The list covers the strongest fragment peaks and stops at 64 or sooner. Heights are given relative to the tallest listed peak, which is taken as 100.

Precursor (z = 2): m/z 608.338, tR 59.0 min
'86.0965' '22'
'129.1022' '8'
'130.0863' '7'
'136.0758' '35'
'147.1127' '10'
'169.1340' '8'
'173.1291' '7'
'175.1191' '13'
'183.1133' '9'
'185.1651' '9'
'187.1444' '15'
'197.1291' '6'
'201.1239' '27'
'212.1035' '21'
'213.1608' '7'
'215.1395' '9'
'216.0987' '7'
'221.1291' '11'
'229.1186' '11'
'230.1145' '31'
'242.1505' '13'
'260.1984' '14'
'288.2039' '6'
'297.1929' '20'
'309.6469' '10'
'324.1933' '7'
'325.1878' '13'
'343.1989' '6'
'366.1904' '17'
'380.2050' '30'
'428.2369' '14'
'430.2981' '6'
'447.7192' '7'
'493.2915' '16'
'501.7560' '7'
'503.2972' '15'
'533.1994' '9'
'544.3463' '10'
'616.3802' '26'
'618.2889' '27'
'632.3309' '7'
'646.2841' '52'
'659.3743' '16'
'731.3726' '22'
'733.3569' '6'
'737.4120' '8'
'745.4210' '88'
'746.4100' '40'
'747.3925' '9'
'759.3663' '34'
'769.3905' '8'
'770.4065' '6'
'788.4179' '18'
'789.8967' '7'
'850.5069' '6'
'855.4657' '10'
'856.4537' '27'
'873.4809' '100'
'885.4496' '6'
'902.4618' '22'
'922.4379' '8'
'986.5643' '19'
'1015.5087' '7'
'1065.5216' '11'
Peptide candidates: {"GATIQELNTIR": "very strong"}
Chemical formula: C51H90N16O18 | Monoisotopic mass: 1214.6619 Da | Share of listed intensity explained: 38% | Bonds covered: 7 of 10 | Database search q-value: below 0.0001 | Order not fixed by the main ion series: G1-T3, N8-T9
Identified fragments: 175.1191 (y1), 288.2039 (y2), 503.2972 (y4), 616.3802 (y5), 745.4210 (y6), 873.4809 (y7), 986.5643 (y8), 230.1145 (b3), 343.1989 (b4), 855.4657 (y7-H2O), 856.4537 (y7-NH3), 428.2369 (y7-H2O^2), 212.1035 (b3-H2O), 325.1878 (b4-H2O), 86.0965 (imm L/I)

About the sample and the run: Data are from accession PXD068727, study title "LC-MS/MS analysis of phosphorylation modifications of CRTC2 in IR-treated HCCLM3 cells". The sample was sourced from Homo sapiens. Sample details: strain: HCCLM3; material: cells; treatment: ionizing irradiation; extract: CRTC2 pull-down, tryptic digest. The sample was digested using trypsin. Mass spectrometer Orbitrap Eclipse, fragmentation HCD.